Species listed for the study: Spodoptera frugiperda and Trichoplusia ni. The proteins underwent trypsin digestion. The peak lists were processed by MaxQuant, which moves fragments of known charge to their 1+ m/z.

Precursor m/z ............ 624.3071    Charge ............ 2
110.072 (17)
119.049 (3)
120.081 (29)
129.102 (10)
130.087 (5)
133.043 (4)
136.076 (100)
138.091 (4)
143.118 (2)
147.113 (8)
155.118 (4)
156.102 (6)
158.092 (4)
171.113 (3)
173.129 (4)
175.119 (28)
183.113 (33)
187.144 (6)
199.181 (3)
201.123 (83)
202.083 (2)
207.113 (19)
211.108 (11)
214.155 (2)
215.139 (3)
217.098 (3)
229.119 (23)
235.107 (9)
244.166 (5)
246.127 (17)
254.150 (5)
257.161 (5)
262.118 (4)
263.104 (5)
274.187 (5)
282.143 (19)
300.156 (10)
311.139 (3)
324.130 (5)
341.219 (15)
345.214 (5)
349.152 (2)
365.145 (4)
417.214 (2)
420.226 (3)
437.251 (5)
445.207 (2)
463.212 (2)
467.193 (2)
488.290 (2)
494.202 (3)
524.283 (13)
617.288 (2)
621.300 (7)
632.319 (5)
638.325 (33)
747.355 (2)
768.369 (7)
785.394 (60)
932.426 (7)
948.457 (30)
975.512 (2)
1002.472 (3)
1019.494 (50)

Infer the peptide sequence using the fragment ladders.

The precursor sits at m/z 624.3071 with charge 2+, so the neutral mass is 1246.600 Da.

y series, C-terminal residue first, counted from water plus a proton (19.018):
y1 175.119: +156.101 = R
y2 274.187: +99.068 = V
y3 437.251: +163.064 = Y
y4 524.283: +87.032 = S
y5 638.325: +114.042 = N
y6 785.394: +147.069 = F
y7 948.457: +163.063 = Y
y8 1019.494: +71.037 = A
What is left from the last y ion to MH+: 228.11 = a gap that may be D + L/I, or E + V, or M + P (this step gives no order)

Beginning at a proton (1.007), read the b ions from the N-terminus:
b2 229.119: +228.112 = a gap that may be D + L/I, or E + V, or M + P (this step gives no order)
b3 300.156: +71.037 = A

That gives [gap 228.112]AYFNSYVR; these steps do not settle the rest.

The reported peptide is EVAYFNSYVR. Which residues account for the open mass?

228.112 Da is EV, whose residues add up to 228.111.
Whole peptide: calculated 1246.598 Da, measured 1246.600.

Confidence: confident
Fragment assignments: y1 175.12; y2 274.19; y3 437.25; y4 524.28; y5 638.33; y6 785.39; y7 948.46; y8 1019.49; b2 229.12; b3 300.16; y1-NH3 158.09; y2-NH3 257.16; y3-NH3 420.23; y5-NH3 621.30; y6-NH3 768.37; y8-NH3 1002.47; b2-H2O 211.11; b3-H2O 282.14; b4-H2O 445.21; a2 201.12; internal VA-CO 143.12; internal VA 171.11; internal NS 202.08; internal AY-CO 207.11; internal AY 235.11; internal FN 262.12; internal YF 311.14; internal FNS 349.15; internal NSY 365.15; immonium F 120.08; immonium Y 136.08